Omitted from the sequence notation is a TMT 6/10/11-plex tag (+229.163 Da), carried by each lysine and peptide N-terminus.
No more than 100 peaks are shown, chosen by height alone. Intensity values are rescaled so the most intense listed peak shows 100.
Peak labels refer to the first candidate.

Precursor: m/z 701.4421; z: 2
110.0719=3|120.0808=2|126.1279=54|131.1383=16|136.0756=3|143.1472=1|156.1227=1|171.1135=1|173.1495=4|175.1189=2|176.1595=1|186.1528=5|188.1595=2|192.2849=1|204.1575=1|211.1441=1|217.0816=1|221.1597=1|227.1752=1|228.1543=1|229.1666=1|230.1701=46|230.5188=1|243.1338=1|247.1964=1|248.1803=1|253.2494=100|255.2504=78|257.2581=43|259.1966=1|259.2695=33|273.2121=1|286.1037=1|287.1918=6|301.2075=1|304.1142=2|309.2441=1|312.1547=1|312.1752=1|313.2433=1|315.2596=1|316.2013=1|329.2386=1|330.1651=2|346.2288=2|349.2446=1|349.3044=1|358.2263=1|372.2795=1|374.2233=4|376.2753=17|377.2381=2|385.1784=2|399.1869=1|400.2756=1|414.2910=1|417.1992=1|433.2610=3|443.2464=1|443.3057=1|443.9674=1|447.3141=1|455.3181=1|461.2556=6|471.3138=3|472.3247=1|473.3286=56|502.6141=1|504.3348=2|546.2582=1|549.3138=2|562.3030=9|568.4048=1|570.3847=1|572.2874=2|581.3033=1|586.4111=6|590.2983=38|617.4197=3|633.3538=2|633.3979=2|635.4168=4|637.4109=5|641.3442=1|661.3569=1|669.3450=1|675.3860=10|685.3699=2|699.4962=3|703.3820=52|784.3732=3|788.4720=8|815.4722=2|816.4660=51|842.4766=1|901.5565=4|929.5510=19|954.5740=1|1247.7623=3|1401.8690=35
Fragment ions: y1 (376.2753) | y2 (473.3286) | y3 (586.4111) | y4 (699.4962) | b2 (374.2233) | b4 (590.2983) | b5 (703.3820) | b6 (816.4660) | b7 (929.5510) | y2-18 (455.3181) | y3-18 (568.4048) | b4-18 (572.2874) | b5-18 (685.3699) | a2 (346.2288) | a3 (461.2556) | a4 (562.3030) | a5 (675.3860) | a6 (788.4720) | a7 (901.5565) | p (1401.8690) | N[+0.9840]TI-18 internal (312.1547) | N[+0.9840]TI internal (330.1651) | N[+0.9840]TIL internal (443.2464) | cleaved tag (230.1701) | tag reporter (126.1279) | tag reporter (131.1383)
Rank 1: SGN[+0.9840]TILLPK
ID confidence: low, 60%
Lower-ranked matches: SGN[+0.9840]ITLLPK [very low, 10%]
Observed mass: 1400.870 Da

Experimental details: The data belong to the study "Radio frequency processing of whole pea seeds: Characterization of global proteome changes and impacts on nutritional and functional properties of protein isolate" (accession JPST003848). Organism(s): Lathyrus oleraceus subsp. oleraceus. Recorded for this sample: material: seed protein isolate. Protease for the digest: trypsin. The measurements were made on Q Exactive.